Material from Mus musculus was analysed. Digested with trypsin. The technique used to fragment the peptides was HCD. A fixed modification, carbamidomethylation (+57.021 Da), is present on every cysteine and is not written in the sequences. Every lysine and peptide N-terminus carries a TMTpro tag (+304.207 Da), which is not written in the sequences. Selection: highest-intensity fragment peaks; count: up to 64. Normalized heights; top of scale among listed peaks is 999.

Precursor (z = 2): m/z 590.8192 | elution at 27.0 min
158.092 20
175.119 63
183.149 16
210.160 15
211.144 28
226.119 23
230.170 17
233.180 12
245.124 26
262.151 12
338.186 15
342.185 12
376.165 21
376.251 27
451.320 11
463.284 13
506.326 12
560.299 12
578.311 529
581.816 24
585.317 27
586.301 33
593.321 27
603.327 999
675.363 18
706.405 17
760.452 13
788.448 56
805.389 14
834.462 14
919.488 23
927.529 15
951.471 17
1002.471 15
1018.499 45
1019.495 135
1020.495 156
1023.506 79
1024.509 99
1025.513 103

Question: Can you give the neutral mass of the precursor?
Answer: 1179.624 Da, calculated as (m/z − 1.00728) × 2.

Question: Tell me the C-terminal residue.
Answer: Arginine, symbol R.

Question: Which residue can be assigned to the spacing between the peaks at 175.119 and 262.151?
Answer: Observed difference: 87.032. Matching residue: serine (S). Residue mass: 87.032.

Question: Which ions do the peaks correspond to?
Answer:
- 603.327: y5
- 578.311: b3
- 175.119: y1
- 788.448: b5
- 586.301: y5-NH3
- 211.144: internal-PL
- 376.251: b1
- 585.317: y5-H2O
- 245.124: y2-NH3
- 581.816: precursor-H2O 2+
- 919.488: b6
- 376.165: y3-NH3
- 158.092: y1-NH3
- 675.363: b4
- 183.149: internal-PL-CO
- 805.389: y7
- 463.284: b2
- 760.452: a5
- 560.299: b3-H2O
- 262.151: y2
- 342.185: internal-PLM

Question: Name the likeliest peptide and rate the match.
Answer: ASDPLMSR
Confidence in the match: secure
Alternative assignments: none found

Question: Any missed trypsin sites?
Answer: It has none.

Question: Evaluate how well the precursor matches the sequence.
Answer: Compared with the calculated m/z (590.8194), the error amounts to -0.3 ppm.